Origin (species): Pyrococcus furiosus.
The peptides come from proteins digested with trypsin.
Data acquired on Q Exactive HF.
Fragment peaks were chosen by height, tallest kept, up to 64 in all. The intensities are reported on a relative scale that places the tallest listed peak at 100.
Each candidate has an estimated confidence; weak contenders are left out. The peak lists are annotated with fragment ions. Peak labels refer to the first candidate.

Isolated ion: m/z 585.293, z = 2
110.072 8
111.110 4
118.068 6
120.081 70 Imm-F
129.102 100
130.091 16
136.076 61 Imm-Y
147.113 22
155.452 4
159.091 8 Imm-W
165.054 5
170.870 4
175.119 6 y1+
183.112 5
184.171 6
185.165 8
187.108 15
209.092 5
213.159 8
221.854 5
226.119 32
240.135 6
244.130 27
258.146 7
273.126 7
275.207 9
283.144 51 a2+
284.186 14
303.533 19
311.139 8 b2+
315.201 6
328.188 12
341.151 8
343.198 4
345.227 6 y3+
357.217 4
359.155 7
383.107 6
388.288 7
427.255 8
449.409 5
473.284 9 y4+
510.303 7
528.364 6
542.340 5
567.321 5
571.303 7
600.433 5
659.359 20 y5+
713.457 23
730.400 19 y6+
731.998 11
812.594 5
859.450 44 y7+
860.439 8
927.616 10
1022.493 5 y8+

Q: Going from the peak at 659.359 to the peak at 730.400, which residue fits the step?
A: The separation is 71.041, consistent with alanine (A) at residue mass 71.037.

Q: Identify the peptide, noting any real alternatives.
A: FYEAWQIGR
Confidence: very strong, 99%

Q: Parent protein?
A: non-specific serine/threonine protein kinase (PFDSM3638_01835, A0A5C0XTL3), residues 297 to 305.

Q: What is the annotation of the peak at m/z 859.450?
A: The peak at m/z 859.450 belongs to y7+, i.e. the last 7 residues (EAWQIGR), charge 1+.

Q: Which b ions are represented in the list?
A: b2.

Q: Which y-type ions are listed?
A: y1, y3, y4, y5, y6, y7 and y8.